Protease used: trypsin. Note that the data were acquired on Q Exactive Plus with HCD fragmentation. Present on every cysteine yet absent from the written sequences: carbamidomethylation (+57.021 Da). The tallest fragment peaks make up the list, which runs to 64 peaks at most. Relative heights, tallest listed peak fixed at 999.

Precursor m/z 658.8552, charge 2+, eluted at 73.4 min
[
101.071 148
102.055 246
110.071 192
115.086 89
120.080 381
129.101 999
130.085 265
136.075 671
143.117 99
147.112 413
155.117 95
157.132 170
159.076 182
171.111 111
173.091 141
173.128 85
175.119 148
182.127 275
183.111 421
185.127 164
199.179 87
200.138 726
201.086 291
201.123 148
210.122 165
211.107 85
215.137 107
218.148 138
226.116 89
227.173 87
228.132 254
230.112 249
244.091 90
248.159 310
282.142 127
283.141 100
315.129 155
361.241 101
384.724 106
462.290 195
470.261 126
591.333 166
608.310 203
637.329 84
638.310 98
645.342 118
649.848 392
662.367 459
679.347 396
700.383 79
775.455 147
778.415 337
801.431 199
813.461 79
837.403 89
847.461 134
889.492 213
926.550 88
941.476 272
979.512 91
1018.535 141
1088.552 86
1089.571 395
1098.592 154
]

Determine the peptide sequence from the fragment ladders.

The precursor is at m/z 658.8552, its charge is 2+, and its neutral mass is 1315.696 Da.

y ladder, read from the C-terminal end, beginning with water plus a proton (19.018):
y1 147.112: +128.094 = K
y2 248.159: +101.047 = T
y3 361.241: +113.082 = L/I
y4 462.290: +101.049 = T
y5 591.333: +129.043 = E
y6 662.367: +71.034 = A
y7 775.455: +113.088 = L/I
y8 889.492: +114.037 = N
y9 1018.535: +129.043 = E
y10 1089.571: +71.036 = A
MH+ minus the last y ion: 227.13 = a gap that fits A + R, or L/I + N, or Q + V (order open)

From these steps alone: <gap 227.13>AENLAETLTK. I and L are not distinguished.

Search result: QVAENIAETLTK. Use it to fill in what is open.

- QV: calculated 227.127, observed 227.13
Its calculated mass is 1315.698 Da, and the precursor gives 1315.696.

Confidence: 0.99
Fragment assignments:
a1	101.07
imm(E)	102.06
y1-H2O	129.10
y1-NH3	130.09
y1	147.11
a2	200.14
b2-H2O	210.12
b2-NH3	211.11
b2	228.13
y2	248.16
b3-NH3	282.14
int(AEN)	315.13
y3	361.24
y4	462.29
y5	591.33
b6-H2O	637.33
b6-NH3	638.31
y6-NH3	645.34
p-H2O²⁺	649.85
y6	662.37
y7	775.46
b8-H2O	837.40
y8	889.49
y9	1018.54
y10	1089.57